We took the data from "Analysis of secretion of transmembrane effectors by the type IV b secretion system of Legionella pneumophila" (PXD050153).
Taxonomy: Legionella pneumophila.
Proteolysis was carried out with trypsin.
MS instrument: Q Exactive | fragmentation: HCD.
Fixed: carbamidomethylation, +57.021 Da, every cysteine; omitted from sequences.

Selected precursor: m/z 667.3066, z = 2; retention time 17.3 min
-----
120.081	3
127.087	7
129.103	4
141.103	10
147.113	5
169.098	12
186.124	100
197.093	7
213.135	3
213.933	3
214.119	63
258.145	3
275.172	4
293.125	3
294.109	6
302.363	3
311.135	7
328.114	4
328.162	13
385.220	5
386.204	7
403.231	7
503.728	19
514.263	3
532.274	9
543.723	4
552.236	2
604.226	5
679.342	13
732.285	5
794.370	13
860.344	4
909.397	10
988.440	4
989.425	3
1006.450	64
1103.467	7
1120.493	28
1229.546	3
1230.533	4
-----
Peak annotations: 147.11: y1; 275.17: y2; 403.23: y3; 532.27: y4; 679.34: y5; 794.37: y6; 909.40: y7; 1006.45: y8; 503.73: y8^2; 1120.49: y9; 214.12: b2; 328.16: b3; 129.10: y1-H2O; 258.15: y2-NH3; 385.22: y3-H2O; 386.20: y3-NH3; 514.26: y4-H2O; 988.44: y8-H2O; 989.43: y8-NH3; 1103.47: y9-NH3; 552.24: y9-NH3^2; 197.09: b2-NH3; 311.14: b3-NH3; 186.12: a2; 328.11: int(PDD); 604.23: int(PDDFE); 732.29: int(PDDFEQ); 120.08: imm. F
Hits:
  NVNPDDFEQQK [99%]
Modifications: none
Elemental formula: C56H84N16O22
Share of listed intensity explained: 87%
Bond coverage: 9 of 10
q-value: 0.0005
Taxon: Legionella pneumophila
Measured neutral mass: 1332.599 Da
Specificity: one end was not made by the enzyme